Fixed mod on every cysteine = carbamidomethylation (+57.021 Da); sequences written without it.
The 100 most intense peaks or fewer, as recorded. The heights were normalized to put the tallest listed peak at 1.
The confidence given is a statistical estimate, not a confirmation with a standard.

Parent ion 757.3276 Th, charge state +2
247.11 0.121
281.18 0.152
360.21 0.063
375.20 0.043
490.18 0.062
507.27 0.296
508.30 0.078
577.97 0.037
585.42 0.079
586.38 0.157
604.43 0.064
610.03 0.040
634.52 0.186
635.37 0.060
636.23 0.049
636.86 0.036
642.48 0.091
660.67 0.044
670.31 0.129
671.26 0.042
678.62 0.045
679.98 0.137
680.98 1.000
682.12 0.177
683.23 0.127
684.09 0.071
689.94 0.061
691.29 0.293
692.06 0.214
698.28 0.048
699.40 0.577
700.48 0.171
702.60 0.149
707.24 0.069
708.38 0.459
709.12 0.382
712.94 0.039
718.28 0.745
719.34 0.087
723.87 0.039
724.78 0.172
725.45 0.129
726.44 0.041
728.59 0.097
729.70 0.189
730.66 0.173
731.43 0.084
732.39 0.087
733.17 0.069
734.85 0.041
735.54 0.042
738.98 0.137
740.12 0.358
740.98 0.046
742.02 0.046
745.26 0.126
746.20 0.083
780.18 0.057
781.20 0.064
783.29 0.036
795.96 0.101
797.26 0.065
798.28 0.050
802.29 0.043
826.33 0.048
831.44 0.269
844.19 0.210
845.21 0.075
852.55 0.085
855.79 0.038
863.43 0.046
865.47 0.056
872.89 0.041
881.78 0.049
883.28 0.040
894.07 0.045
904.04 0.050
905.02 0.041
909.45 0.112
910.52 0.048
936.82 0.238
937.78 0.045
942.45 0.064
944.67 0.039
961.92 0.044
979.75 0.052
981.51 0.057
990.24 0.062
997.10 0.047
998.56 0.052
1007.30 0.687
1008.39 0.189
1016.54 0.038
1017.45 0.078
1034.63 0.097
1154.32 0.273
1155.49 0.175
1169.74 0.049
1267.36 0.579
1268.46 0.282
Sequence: S[+79.9663]PSHNQLYFINN (prob. 80%); alternatively SPS[+79.9663]HNQLYFINN (prob. 20%)
These differ only in where the modification sits.
Annotation for the leading candidate:
* 247.11 = y2
* 360.21 = y3
* 490.18 = y4-NH3
* 507.27 = y4
* 508.30 = y4 13C
* 642.48 = b11-H3PO4++
* 670.31 = y5
* 671.26 = y5 13C
* 691.29 = b11++
* 708.38 = precursor-H3PO4++
* 783.29 = y6
* 844.19 = b7
* 845.21 = b7 13C
* 909.45 = b8-H3PO4
* 910.52 = b8-H3PO4 13C
* 990.24 = b8-NH3
* 1007.30 = b8
* 1154.32 = b9
* 1155.49 = b9 13C
* 1267.36 = b10
* 1268.46 = b10 13C

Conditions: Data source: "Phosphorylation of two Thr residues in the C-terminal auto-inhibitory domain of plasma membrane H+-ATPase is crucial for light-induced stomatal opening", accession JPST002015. Organism: Arabidopsis thaliana. Sample details: material: guard cell protoplasts; extract: phosphopeptides (HAMMOC enrichment). Proteins were cut into peptides with trypsin. What were the spectra measured on? LTQ Orbitrap. Expect fragment mass errors of up to 0.5 m/z.